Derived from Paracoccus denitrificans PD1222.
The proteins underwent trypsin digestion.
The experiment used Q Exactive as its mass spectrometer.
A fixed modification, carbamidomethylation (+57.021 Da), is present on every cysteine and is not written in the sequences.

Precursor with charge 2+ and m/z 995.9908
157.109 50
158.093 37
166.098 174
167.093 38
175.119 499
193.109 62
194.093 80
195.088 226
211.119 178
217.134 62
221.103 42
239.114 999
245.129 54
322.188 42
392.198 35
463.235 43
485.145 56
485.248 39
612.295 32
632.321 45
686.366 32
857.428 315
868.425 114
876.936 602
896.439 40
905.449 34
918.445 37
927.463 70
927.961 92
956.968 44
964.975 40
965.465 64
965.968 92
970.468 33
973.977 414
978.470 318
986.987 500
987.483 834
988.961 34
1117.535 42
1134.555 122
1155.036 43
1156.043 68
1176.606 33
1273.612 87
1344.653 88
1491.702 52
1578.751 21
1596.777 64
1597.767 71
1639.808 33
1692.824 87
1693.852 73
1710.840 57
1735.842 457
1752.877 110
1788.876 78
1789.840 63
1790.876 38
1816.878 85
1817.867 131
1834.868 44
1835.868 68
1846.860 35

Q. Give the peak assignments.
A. 175.119 is y1; 322.188 is y2; 485.248 is y3; 632.321 is y4; 857.428 is y6; 1176.606 is y8; 1752.877 is y13; 876.936 is y13(2+); 927.463 is y14(2+); 239.114 is b2; 1134.555 is b9; 1816.878 is b14; 157.109 is y1-H2O; 158.093 is y1-NH3; 1273.612 is y9-NH3; 1344.653 is y10-NH3; 1491.702 is y11-NH3; 1735.842 is y13-NH3; 868.425 is y13-NH3(2+); 918.445 is y14-H2O(2+); 221.103 is b2-H2O; 612.295 is b5-H2O; 1117.535 is b9-NH3; 211.119 is a2; 1788.876 is a14; 986.987 is precursor-H2O(2+); 987.483 is precursor-NH3(2+); 217.134 is internal PF-CO; 245.129 is internal PF; 392.198 is internal PFF; 463.235 is internal PFFA; 927.961 is y14(2+)+i; 1817.867 is b14+i

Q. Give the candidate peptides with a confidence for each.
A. HTPFFANYRPQFYFR
Chance of being right: 99%

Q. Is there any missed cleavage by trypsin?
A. Zero.

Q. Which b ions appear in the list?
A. b2, b9 and b14.

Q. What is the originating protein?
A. Elongation factor Tu (tuf1, A1B002), residues 317 to 331.

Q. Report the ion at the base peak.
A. The signal at m/z 239.114 corresponds to b2, namely the first 2 residues (HT), charge 1+.